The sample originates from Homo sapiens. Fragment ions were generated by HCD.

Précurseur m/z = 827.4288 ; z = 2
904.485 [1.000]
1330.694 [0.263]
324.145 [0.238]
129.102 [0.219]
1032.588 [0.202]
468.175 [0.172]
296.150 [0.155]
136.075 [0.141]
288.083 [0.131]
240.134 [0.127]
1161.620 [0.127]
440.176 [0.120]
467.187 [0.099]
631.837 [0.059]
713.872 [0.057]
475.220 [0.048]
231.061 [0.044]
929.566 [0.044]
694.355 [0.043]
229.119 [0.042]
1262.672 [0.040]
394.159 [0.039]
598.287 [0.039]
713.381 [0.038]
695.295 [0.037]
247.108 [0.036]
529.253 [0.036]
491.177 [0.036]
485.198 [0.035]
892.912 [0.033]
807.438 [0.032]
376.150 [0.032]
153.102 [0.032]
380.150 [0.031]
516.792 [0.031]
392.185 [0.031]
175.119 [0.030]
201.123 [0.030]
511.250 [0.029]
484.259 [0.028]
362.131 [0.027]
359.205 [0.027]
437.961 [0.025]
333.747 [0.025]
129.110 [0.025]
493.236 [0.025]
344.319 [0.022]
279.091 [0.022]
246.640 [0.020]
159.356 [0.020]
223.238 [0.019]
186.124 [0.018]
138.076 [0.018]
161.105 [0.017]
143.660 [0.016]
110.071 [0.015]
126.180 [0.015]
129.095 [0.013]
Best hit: LDYTEKPLYENLR, near certain
Mods: none
Molecular formula: C75H116N18O24
Monoisotopic mass: 1652.8410 Da
Share of listed intensity explained: 45%
Cleavages seen: 8 of 12
Observed mass: 1652.843 Da
Stretches of unproven order: L1-D2, Y9-L12
Peak labels:
136.075,imm Y
175.119,y1
201.123,a2
229.119,b2
376.150,int YTE-18
392.185,b3
394.159,int YTE
475.220,b4-18
493.236,b4
516.792,y8^2
631.837,y10^2
694.355,y5
713.381,y11^2
807.438,y6
904.485,y7
1032.588,y8
1161.620,y9
1262.672,y10